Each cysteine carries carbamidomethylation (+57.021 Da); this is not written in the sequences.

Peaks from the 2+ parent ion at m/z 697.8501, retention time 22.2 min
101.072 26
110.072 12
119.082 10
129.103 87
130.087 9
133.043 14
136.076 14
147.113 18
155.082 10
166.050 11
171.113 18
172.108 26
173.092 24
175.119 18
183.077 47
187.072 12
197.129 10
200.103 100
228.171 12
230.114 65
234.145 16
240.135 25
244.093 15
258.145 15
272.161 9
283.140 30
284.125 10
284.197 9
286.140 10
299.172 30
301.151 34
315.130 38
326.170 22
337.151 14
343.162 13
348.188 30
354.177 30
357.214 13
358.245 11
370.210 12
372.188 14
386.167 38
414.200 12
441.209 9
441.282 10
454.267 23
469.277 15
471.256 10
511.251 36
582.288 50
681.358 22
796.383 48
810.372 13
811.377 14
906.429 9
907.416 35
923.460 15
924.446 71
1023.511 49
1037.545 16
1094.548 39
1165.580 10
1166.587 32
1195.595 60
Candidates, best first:
- AQTAVQDVAYNSK | secure
Modified residues: none
Calculated monoisotopic mass: 1393.6838 Da
Explained intensity: 71%
Cleavages seen: 11 of 12
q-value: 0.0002
Protein match: Biogenesis of lysosome-related organelles complex 1 subunit 3 (LOC116298068, A0A6P8I359)
Location: 149-161
Measured neutral mass: 1393.686 Da
Peak assignments:
101.072 26 imm. Q
110.072 12 ?
119.082 10 ?
129.103 87 y1-H2O
130.087 9 y1-NH3
133.043 14 ?
136.076 14 imm. Y
147.113 18 y1
155.082 10 internal TA-H2O
166.050 11 ?
171.113 18 internal AV
172.108 26 a2
173.092 24 internal TA
175.119 18 ?
183.077 47 b2-NH3
187.072 12 ?
197.129 10 ?
200.103 100 b2
228.171 12 ?
230.114 65 internal QT
234.145 16 y2
240.135 25 ?
244.093 15 internal QD
258.145 15 ?
272.161 9 internal TAV
283.140 30 b3-H2O
284.125 10 b3-NH3
284.197 9 ?
286.140 10 internal DVA
299.172 30 internal AVQ
301.151 34 b3
315.130 38 ?
326.170 22 ?
337.151 14 ?
343.162 13 internal VQD
348.188 30 y3
354.177 30 b4-H2O
357.214 13 ?
358.245 11 ?
370.210 12 ?
372.188 14 b4
386.167 38 ?
414.200 12 internal AVQD
441.209 9 ?
441.282 10 ?
454.267 23 ?
469.277 15 ?
471.256 10 b5
511.251 36 y4
582.288 50 y5
681.358 22 y6
796.383 48 y7
810.372 13 ?
811.377 14 ?
906.429 9 y8-H2O
907.416 35 y8-NH3
923.460 15 ?
924.446 71 y8
1023.511 49 y9
1037.545 16 ?
1094.548 39 y10
1165.580 10 ?
1166.587 32 ?
1195.595 60 y11
Probably co-isolated: VKEILTEQYNR, charge 2, m/z 696.88; its peaks: y1 = 175.12, b2 = 228.17, b3 = 357.21, y6 = 810.37, y7 = 923.46, y9 = 1165.58

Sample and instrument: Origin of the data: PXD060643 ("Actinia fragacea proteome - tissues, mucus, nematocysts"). Sample source (organism): Actinia fragacea. Sample details: extract: SDT buffer protein extract, trypsin digest. Protease for the digest: trypsin. Run on Q Exactive HF, fragmented with HCD.